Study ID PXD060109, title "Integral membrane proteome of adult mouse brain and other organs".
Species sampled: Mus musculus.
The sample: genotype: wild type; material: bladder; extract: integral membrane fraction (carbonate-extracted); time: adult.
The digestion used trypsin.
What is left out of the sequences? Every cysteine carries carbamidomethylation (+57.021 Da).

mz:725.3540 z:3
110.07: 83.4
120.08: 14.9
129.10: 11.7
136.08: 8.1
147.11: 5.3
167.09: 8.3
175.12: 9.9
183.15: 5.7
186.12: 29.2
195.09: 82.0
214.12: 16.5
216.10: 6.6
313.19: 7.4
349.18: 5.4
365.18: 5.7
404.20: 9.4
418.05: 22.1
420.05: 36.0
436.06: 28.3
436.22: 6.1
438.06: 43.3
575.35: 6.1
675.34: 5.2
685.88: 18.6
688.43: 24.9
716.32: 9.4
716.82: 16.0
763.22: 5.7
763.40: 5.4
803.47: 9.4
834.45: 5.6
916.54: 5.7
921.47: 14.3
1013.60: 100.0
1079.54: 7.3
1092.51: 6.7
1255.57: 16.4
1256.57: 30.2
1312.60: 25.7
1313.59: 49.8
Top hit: NVVSQFVSSM[Oxidation]SASADVLAMSK
Assignment confidence: 99%
Molecular formula: C91H152N24O33S2 | Theoretical neutral mass: 2173.0395 Da | Mass error: +0.3 ppm | Bond coverage: 10 of 20 | Source protein: Cytochrome b-c1 complex subunit Rieske, mitochondrial (Uqcrfs1, Q9CR68) | Residues: 131-151 | Measured neutral mass: 2173.040 Da
Peaks accounted for:
| m/z | ion |
|---|---|
| 120.08 | imm. F |
| 129.10 | y1-18 |
| 147.11 | y1 |
| 186.12 | a2 |
| 214.12 | b2 |
| 313.19 | b3 |
| 365.18 | y3 |
| 436.22 | y4 |
| 675.34 | b6 |
| 763.40 | y7 |
| 834.45 | y8 |
| 921.47 | y9 |
| 1079.54 | y11 |